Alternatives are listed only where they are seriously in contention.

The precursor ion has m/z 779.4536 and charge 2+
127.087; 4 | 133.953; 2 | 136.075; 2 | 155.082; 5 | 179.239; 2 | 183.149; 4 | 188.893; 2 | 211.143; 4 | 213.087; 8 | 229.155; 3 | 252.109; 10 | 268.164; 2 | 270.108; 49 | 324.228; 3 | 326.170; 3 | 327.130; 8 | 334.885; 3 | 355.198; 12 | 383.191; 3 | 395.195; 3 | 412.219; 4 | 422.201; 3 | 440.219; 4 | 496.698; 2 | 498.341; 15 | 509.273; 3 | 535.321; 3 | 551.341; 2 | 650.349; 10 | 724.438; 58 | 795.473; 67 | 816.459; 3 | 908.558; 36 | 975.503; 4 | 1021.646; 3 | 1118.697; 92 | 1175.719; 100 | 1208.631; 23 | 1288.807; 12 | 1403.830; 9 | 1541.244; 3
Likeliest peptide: GPDLGPLLAPELRPL
Match probability: 0.99
Molecular formula: C72H120N18O20; Calculated monoisotopic mass: 1556.8926 Da; Precursor error: +0.0 ppm; Share of listed intensity explained: 88%; Backbone bonds with an ion: 10 of 14; Precursor neutral mass: 1556.893 Da; Residues the ladder does not order: G1-P2, P10-E11, L12-R13, P14-L15
Peak annotations: a2 = 127.087; b2 = 155.082; y2-H2O = 211.143; internal PD = 213.087; y2 = 229.155; internal LGP = 268.164; b3 = 270.108; internal PLL = 324.228; internal PDL = 326.170; a4 = 355.198; b4 = 383.191; a5 = 412.219; b5-H2O = 422.201; b5 = 440.219; y4 = 498.341; y10-NH3 2+ = 551.341; b7 = 650.349; y6 = 724.438; y7 = 795.473; b9-H2O = 816.459; y8 = 908.558; y9 = 1021.646; y10 = 1118.697; y11 = 1175.719; y12 = 1288.807; y13 = 1403.830

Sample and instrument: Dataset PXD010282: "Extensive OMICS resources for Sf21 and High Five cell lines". Species listed for the study: Spodoptera frugiperda and Trichoplusia ni. Sample details: strain: High Five; material: cells; extract: tryptic peptides, high pH reversed-phase prefractionated; method: MaxQuant Andromeda peak list, HCD FTMS. The peptides result from digestion with trypsin. Multiply charged fragments may be listed at their singly charged m/z, since the data were charge-deconvoluted.